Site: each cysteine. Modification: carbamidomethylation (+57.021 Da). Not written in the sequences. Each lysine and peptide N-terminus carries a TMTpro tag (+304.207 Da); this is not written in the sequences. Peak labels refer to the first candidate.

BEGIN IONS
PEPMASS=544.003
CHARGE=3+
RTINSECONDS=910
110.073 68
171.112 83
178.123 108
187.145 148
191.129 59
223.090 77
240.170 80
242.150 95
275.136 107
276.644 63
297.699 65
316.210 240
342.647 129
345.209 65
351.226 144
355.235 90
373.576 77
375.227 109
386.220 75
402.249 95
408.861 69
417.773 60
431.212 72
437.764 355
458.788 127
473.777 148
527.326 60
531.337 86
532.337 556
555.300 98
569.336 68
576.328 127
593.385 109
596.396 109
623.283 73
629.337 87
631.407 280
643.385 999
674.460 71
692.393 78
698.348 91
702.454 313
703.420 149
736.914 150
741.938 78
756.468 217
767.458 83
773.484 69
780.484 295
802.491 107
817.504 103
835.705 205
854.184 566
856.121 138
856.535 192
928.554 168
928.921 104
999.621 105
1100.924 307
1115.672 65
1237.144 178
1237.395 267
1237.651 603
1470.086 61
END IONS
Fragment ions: 402.249 y3; 643.385 y6; 756.468 y7; 928.554 y9; 532.337 b2; 631.407 b3; 702.454 b4; 773.484 b5; 1115.672 b9; 569.336 y5-17; 242.150 internal VAA; 355.235 internal LVAA
Possible identities:
* NLVAATLGAILNR, 0.99
Monoisotopic mass: 1628.9898 Da | Bond coverage: 8 of 12 | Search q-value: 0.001 | Taxon: Homo sapiens | Precursor neutral mass: 1628.987 Da | Peptide ends: one end was not made by the enzyme | Residues whose order the peaks leave open: N1-L2, G8-A9, L11-R13

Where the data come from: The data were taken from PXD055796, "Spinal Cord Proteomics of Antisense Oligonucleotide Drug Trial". This sample is of Homo sapiens origin. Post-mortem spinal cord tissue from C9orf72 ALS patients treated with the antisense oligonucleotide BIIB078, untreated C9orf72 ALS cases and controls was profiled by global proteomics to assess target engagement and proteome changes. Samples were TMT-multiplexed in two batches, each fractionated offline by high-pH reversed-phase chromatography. Recorded for this sample: run type: fraction series; material: spinal cord tissue; extract: high-pH reversed-phase peptide fraction; fraction: 62. Digested with trypsin. Instrument = Orbitrap Astral; fragmentation = HCD.